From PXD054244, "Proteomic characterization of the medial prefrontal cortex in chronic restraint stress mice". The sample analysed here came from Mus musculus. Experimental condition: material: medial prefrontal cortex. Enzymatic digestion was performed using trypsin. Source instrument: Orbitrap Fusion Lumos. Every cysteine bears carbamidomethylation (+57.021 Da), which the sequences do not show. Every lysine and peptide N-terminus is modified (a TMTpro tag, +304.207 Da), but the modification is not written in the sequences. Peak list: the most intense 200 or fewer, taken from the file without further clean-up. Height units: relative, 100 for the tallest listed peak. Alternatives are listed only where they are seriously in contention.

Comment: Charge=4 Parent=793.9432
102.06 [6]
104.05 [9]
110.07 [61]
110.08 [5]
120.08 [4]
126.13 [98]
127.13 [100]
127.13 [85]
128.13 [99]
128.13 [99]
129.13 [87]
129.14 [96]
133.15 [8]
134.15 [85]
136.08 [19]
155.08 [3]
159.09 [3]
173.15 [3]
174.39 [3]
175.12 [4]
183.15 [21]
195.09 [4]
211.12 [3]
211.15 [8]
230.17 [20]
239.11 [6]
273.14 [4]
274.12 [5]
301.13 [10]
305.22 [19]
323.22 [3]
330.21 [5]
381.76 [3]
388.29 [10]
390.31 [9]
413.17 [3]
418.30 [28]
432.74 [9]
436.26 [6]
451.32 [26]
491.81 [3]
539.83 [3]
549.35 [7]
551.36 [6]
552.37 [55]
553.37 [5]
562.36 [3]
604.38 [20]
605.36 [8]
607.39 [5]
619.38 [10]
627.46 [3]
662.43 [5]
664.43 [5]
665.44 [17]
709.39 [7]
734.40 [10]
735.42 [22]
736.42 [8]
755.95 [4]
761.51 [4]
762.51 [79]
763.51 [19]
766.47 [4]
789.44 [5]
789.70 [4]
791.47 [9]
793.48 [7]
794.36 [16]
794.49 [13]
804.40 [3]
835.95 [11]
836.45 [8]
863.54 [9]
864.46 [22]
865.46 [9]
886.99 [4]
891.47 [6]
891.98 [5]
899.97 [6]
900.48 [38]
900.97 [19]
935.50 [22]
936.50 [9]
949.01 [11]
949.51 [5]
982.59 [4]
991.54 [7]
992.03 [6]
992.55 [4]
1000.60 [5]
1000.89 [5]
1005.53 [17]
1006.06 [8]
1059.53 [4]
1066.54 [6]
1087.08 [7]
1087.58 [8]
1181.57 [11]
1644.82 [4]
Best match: LWMEAMDGKEPIYHTPITK 99%
PTMs: only the fixed ones; Error: +4.9 ppm; Intensity explained: 86%; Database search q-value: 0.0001; Protein: Oligophrenin-1 (Ophn1, Q99J31); Location: 358-376; Taxon: Mus musculus; Precursor neutral mass: 3171.744 Da; Residues whose order the peaks leave open: G8-K9
Peak labels:
* 127.13 = reporter ion
* 128.13 = reporter ion
* 128.13 = reporter ion
* 126.13 = reporter ion
* 129.14 = reporter ion
* 129.13 = reporter ion
* 127.13 = reporter ion
* 134.15 = reporter ion
* 762.51 = y4
* 110.07 = immonium H
* 552.37 = y2
* 900.48 = b10²⁺
* 418.30 = b1
* 451.32 = y1
* 935.50 = b5
* 864.46 = b4
* 735.42 = b3
* 183.15 = internal PI-CO
* 604.38 = b2
* 900.97 = b10²⁺ 13C
* 136.08 = immonium Y
* 305.22 = whole tag
* 763.51 = y4 13C
* 1005.53 = b12²⁺
* 665.44 = y3
* 835.95 = b9²⁺
* 1181.57 = b7
* 949.01 = b11²⁺
* 301.13 = internal YH
* 734.40 = internal DGKE
* 619.38 = internal GKE
* 863.54 = y5
* 104.05 = immonium M
* 390.31 = a1
* 936.50 = b5 13C
* 865.46 = b4 13C
* 211.15 = internal PI
* 605.36 = internal DGK
* 133.15 = reporter ion
* 736.42 = b3 13C
* 836.45 = b9²⁺ 13C
* 1087.58 = b13²⁺ 13C
* 1087.08 = b13²⁺
* 239.11 = internal HT
* 102.06 = immonium E
* 1066.54 = b6
* 891.47 = b10-H2O²⁺
* 949.51 = b11²⁺ 13C
* 1000.60 = y6
* 553.37 = y2 13C
* 891.98 = b10-H2O²⁺ 13C
* 789.44 = prec-H2O⁴⁺
* 273.14 = internal YH-CO
* 982.59 = y6-H2O
* 491.81 = y6-H2O²⁺
* 159.09 = immonium W
* 562.36 = internal KE
* 381.76 = y4²⁺